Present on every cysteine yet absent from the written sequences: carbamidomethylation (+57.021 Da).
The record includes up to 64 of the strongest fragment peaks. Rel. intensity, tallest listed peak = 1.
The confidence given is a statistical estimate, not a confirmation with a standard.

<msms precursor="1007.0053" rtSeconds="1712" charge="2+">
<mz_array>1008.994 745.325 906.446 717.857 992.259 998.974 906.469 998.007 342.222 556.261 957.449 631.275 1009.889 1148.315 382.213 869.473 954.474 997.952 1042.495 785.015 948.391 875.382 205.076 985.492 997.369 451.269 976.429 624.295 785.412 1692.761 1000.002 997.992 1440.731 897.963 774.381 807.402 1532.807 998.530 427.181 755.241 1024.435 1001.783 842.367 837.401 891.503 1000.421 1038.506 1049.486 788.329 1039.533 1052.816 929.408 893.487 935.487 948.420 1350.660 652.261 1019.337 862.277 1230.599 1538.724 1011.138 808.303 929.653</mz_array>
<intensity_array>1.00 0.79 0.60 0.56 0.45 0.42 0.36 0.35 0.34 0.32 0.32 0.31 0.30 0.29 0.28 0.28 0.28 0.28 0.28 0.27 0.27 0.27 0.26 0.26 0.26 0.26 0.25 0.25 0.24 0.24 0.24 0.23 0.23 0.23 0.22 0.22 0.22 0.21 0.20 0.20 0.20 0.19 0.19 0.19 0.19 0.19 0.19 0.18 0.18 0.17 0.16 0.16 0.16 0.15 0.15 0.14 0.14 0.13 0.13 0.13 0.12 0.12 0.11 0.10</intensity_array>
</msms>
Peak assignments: 745.325 (b7), 998.007 (precursor-H2O²⁺), 556.261 (b5-H2O), 631.275 (b6), 954.474 (y9-NH3), 1042.495 (b10), 785.412 (y7), 842.367 (b8), 929.408 (b9)
Call: TTHSFGNPSISVSTQQPPK
Estimated confidence: 0.30
Neutral mass: 2011.996 Da

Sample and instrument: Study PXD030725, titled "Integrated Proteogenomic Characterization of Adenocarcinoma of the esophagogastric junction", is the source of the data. Species sampled: Homo sapiens. Recorded for this sample: material: esophagogastric junction tissue. Proteins were digested with trypsin. The instrument used was autoflex.